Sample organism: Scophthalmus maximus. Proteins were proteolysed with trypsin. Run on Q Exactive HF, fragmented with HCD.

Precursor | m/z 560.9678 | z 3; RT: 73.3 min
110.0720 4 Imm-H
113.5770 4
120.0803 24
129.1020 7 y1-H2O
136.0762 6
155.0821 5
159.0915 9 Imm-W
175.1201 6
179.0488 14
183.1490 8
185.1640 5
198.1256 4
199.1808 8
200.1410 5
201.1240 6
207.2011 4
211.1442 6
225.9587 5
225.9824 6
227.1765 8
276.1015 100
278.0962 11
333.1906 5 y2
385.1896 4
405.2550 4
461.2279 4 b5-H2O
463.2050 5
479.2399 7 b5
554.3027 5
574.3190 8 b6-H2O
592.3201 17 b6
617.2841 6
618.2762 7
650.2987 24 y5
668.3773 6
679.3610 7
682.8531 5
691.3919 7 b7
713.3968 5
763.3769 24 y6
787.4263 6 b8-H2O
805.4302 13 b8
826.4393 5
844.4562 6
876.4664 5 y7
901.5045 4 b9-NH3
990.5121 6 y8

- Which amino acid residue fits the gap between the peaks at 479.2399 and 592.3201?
  The spacing of 113.0802 matches leucine or isoleucine (L/I), whose residue mass is 113.0841.

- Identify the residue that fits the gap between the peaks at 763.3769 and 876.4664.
  Delta = 113.0895; match: leucine or isoleucine (L/I) (residue mass 113.0841).

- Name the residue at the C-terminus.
  Lysine, i.e. K.

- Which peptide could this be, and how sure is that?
  QHGGVIVNIIADMWK
Probability correct: 99%

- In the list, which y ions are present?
  y2, y5, y6, y7 and y8.

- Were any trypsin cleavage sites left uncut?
  No.

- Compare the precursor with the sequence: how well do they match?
  That is an error of -0.1 ppm, since the calculated m/z is 560.9679.